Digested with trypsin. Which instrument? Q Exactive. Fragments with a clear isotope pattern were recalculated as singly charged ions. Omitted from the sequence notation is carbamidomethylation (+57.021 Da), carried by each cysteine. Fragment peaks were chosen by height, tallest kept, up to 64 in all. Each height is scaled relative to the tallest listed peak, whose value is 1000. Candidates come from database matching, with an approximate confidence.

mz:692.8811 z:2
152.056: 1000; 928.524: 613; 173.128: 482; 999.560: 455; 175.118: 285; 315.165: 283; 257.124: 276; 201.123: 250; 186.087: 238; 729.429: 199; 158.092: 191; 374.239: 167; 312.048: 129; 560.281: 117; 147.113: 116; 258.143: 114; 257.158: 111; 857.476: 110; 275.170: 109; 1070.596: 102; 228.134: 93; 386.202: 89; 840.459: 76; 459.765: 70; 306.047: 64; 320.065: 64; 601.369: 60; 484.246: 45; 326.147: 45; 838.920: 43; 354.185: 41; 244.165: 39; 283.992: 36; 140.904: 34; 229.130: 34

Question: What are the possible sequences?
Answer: SLNAAAQQNIVQK
Confidence in the match: 99%
Close rivals: -

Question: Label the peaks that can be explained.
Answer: 147.113 (y1) | 158.092 (internal NA-CO) | 173.128 (a2) | 186.087 (internal NA) | 201.123 (b2) | 228.134 (internal LN) | 229.130 (internal QQ-CO) | 257.124 (internal QQ) | 257.158 (y2-H2O) | 258.143 (y2-NH3) | 275.170 (y2) | 315.165 (b3) | 374.239 (y3) | 386.202 (b4) | 601.369 (y5) | 729.429 (y6) | 840.459 (y7-NH3) | 857.476 (y7) | 928.524 (y8) | 999.560 (y9) | 1070.596 (y10)